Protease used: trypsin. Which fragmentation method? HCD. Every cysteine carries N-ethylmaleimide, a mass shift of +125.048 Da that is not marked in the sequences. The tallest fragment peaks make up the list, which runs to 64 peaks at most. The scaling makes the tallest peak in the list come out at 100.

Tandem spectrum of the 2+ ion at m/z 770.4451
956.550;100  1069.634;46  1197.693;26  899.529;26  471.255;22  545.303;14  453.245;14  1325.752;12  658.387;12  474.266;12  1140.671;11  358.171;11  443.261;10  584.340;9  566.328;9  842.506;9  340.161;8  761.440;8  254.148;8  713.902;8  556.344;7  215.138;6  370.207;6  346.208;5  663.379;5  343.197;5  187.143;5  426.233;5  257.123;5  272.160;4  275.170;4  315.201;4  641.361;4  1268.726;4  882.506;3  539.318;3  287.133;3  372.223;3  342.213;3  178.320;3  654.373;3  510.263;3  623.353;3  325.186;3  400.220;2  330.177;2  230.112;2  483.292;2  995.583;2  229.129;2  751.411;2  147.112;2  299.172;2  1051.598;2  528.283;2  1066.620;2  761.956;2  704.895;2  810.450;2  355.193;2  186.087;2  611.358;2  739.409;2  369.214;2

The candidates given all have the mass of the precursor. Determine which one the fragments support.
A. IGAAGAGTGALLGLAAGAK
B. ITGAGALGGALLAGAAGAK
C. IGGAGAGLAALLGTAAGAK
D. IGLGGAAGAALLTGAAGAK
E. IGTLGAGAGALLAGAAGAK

Select B (ITGAGALGGALLAGAAGAK). The b and y ion matches total 5 for A, 26 for B, 6 for C, 7 for D and 15 for E.

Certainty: secure, 99%
Matched peaks: y1 147.112, GAG internal 186.087, a2 187.143, b2 215.138, TGA internal 230.112, b3-18 254.148, GAGA internal 257.123, b3 272.160, y3 275.170, TGAG internal 287.133, GALG internal 299.172, a4 315.201, b4-18 325.186, b4 343.197, y4 346.208, a5 372.223, b5 400.220, a6 443.261, b6-18 453.245, b6 471.255, y6 474.266, y7 545.303, a7 556.344, b7-18 566.328, b7 584.340, b8-18 623.353, b8 641.361, y8 658.387, y17^2 663.379, y18-18^2 704.895, y18^2 713.902, b10-18 751.411, p-18^2 761.440, y10 842.506, b11 882.506, y11 899.529, y12 956.550, b12 995.583, b13 1066.620, y13 1069.634, y14 1140.671, y15 1197.693, y16 1268.726, y17 1325.752